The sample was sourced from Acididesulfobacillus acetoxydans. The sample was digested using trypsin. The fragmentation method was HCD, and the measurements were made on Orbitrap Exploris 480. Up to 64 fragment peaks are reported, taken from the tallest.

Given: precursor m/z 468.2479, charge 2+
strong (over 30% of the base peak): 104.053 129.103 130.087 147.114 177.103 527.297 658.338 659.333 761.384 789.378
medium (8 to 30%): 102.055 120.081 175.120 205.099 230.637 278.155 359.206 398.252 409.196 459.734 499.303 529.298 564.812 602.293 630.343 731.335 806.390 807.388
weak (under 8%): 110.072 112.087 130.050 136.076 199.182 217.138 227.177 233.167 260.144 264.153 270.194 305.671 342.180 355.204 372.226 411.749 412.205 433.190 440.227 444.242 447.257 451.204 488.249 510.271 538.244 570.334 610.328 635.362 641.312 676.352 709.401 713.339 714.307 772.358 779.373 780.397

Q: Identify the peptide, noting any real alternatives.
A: RLQEMMK (confidence 99%)

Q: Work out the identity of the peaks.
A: imm(E) (102.055) | imm(M) (104.053) | imm(R-NH3) (112.087) | y1-H2O (129.103) | y1-NH3 (130.087) | y1 (147.114) | y2-H2O (260.144) | b4++ (264.153) | b2 (270.194) | y2 (278.155) | b3 (398.252) | y3 (409.196) | precursor-NH3++ (459.734) | a4 (499.303) | b4-NH3 (510.271) | b4 (527.297) | y4 (538.244) | a5 (630.343) | b5-NH3 (641.312) | b5 (658.338) | a6 (761.384) | b6-NH3 (772.358) | b6 (789.378)
Apparently also in the isolation window: GFENEPSR (2+), giving y1 (175.120) | b2 (205.099) | y3 (359.206) | y4 (488.249) | y5 (602.293) | y6 (731.335)